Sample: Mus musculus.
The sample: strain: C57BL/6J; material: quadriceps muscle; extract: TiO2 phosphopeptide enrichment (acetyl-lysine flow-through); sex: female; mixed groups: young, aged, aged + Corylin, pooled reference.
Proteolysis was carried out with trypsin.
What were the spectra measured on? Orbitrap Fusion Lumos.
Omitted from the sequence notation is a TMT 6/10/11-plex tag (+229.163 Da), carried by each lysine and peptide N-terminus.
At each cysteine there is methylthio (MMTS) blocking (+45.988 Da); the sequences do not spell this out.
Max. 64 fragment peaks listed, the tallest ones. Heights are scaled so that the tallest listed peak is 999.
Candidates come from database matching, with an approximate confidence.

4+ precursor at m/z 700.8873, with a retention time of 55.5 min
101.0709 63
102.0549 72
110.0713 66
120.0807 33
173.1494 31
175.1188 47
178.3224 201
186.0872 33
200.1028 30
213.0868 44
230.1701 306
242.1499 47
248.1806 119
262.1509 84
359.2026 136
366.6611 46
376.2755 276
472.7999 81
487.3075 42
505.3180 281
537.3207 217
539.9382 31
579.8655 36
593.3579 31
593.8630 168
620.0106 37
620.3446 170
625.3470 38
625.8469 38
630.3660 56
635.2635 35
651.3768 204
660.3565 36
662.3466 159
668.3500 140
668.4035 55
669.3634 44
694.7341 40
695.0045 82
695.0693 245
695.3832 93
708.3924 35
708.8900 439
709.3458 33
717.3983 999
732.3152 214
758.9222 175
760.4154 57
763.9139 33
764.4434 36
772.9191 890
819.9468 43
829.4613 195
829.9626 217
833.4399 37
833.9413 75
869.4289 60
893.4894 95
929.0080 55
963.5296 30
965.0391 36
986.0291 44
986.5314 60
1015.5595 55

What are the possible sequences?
{"KAGTQELDDQIQANLPDEK": "99%"}

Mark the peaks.
101.0709: Q immonium
102.0549: E immonium
186.0872: internal AN
200.1028: internal QA
213.0868: internal PD
230.1701: intact tag
242.1499: internal QI
359.2026: y4++
376.2755: y1+
472.7999: b5++
487.3075: y2-H2O+
505.3180: y2+
537.3207: b6++
593.8630: b7++
620.3446: y3+
651.3768: b8++
708.8900: b9++
717.3983: y4+
763.9139: b10-H2O++
772.9191: b10++
829.4613: b11++
829.9626: b11++ M+1
893.4894: b12++
929.0080: b13++
986.0291: b14++
986.5314: b14++ M+1
1015.5595: y7+

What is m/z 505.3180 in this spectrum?
m/z 505.3180 = y2+; the last 2 residues (EK), charge 1+.